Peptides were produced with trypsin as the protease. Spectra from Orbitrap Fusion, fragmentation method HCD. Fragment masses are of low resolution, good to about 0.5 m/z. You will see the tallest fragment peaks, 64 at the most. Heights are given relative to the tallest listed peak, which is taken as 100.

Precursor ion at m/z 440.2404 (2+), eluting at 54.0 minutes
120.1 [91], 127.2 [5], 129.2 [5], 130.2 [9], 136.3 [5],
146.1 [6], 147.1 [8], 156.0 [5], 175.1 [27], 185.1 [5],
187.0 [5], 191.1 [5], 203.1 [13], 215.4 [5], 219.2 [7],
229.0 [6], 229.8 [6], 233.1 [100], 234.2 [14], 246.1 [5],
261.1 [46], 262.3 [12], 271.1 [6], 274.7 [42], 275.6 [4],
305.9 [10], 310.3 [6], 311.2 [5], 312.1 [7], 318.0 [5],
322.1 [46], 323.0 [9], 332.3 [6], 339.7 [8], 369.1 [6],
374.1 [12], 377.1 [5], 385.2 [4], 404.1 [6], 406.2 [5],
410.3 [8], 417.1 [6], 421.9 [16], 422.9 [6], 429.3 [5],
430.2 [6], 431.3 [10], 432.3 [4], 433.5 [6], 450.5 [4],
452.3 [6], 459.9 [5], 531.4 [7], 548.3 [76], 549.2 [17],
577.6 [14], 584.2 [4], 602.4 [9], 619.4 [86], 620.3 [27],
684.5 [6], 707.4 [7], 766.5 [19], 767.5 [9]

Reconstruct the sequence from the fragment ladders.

The uncharged mass of the precursor at m/z 440.2404 (2+) is 878.466 Da.

y-ion series, C-terminus onward, starting at 19.018 (water plus a proton):
y1 175.1: +156.1 = R
y2 322.1: +147.0 = F
y4 548.3: +226.2 = a gap (could be E + P, or L/I + L/I, in either order)
y5 619.4: +71.1 = A
y6 766.5: +147.1 = F
From: last y ion; to: whole peptide (MH+); difference: 113.0 = L/I

For the b series, read from the N-terminus and start from a proton (1.007):
b2 261.1: +260.1 = a gap (could be E + M, or F + L/I, or L/I + M(+15.99), or P + Y, in either order)
b3 332.3: +71.2 = A
b4 429.3: +97.0 = P
(MH+ - H2O) less the final b ion: 432.2 = a gap of unknown composition

The complement of y 322.1 lies 129.1 from b 429.3: E

We match the spectrum to LFAPEFR, calculated mass 878.465 Da. The mass differences alone cannot distinguish L from I.

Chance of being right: 99%
Assignments: imm. F at 120.1, y1 at 175.1, a2 at 233.1, b2 at 261.1, y4++ at 274.7, y2 at 322.1, b3 at 332.3, b4 at 429.3, precursor-H2O++ at 431.3, y4 at 548.3, y4 iso1 at 549.2, y5-NH3 at 602.4, y5 at 619.4, y5 iso1 at 620.3, y6 at 766.5, y6 iso1 at 767.5